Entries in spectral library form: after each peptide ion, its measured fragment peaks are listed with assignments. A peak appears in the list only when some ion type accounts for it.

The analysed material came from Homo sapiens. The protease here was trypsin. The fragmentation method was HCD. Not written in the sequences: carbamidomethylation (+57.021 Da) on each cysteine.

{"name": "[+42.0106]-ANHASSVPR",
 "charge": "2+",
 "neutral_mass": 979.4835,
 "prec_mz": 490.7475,
 "x": [110.0709, 175.1183, 209.1018, 210.0875, 228.0968, 255.1429, 272.1703, 347.1469, 348.1279, 365.1554, 377.2023, 419.1652, 425.2185, 425.7095, 434.2255, 436.1889, 458.2690, 481.7429, 482.2362, 545.3035, 616.3393, 753.3968, 867.4464],
 "ab": [40, 13, 8, 13, 6, 13, 15, 9, 17, 23, 63, 7, 4, 4, 14, 10, 10, 29, 67, 83, 100, 52, 7],
 "annotation": ["Imm-H", "y1", "int HA", "b2-H2O", "b2", "y2-NH3", "y2", "b3-H2O", "b3-NH3", "b3", "y7++", "b4-NH3", "y8-H2O++", "y8-NH3++", "y8++", "b4", "y4", "precursor-H2O++", "precursor-NH3++", "y5", "y6", "y7", "y8"]}
Estimated confidence: 99%

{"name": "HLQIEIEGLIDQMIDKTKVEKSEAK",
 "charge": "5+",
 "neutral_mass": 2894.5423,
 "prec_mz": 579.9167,
 "x": [101.0717, 102.0557, 110.0718, 129.1026, 147.1128, 201.1242, 218.1506, 223.1563, 251.1503, 300.1567, 311.1726, 357.1761, 361.1985, 375.1334, 379.2100, 434.2250, 492.2951, 562.3217, 621.3356, 688.3966, 691.3629, 734.4240, 753.9124, 790.4337, 809.4335, 875.4585, 931.9954],
 "ab": [17, 72, 45, 63, 17, 25, 31, 19, 55, 16, 12, 13, 62, 15, 54, 18, 59, 15, 100, 15, 17, 28, 28, 20, 19, 44, 18],
 "annotation": ["Imm-Q", "Imm-E", "Imm-H", "y1-H2O", "y1", "y2-NH3", "y2", "a2", "b2", "int IEG", "b5++", "int IDQ", "b3-H2O", "int DQM", "b3", "y4", "b4", "y5", "b5", "y12++", "y6", "b6", "y13++", "y7", "y14-NH3++", "y15++", "y16++"]}
Estimated confidence: 99%

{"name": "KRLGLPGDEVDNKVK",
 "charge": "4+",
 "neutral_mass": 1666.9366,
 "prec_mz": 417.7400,
 "x": [102.0556, 112.0875, 129.1026, 129.1125, 130.0866, 147.1129, 246.1814, 268.1762, 270.1085, 358.1716, 367.5237, 374.2760, 399.1500, 438.2811, 455.3068, 457.2397, 483.7698, 488.3186, 540.4001, 551.3671, 568.3955, 603.3539, 1003.5113],
 "ab": [18, 3, 100, 4, 23, 25, 10, 7, 19, 3, 4, 3, 14, 13, 9, 12, 8, 7, 16, 10, 17, 13, 4],
 "annotation": ["Imm-E", "Imm-R-NH3", "y1-H2O", "Imm-R", "y1-NH3", "y1", "y2", "b2-NH3", "int PGD", "int DNK", "y10+++", "y3", "int PGDE", "b4-NH3", "b4", "int VDNK", "b9++", "y4", "a5", "b5-NH3", "b5", "y5", "y9"]}
Estimated confidence: 99%

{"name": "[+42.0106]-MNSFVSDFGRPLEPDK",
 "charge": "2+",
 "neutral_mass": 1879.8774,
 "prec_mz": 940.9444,
 "x": [129.1024, 130.0862, 147.1127, 174.0586, 213.0886, 262.1417, 341.1827, 347.1388, 357.1241, 359.1932, 375.1325, 470.2251, 504.1901, 522.2052, 621.2773, 698.3762, 1058.5699, 1183.5178, 1260.6161, 1359.6758, 1522.7139],
 "ab": [13, 14, 33, 5, 5, 5, 10, 8, 52, 100, 11, 10, 77, 32, 24, 26, 31, 9, 25, 10, 41],
 "annotation": ["y1-H2O", "y1-NH3", "y1", "b1", "int PD", "y2", "y3-H2O", "a3", "b3-H2O", "y3", "b3", "y4-H2O", "b4-H2O", "b4", "b5", "y6", "y9", "b10", "y11", "y12", "b13"]}
Estimated confidence: 99%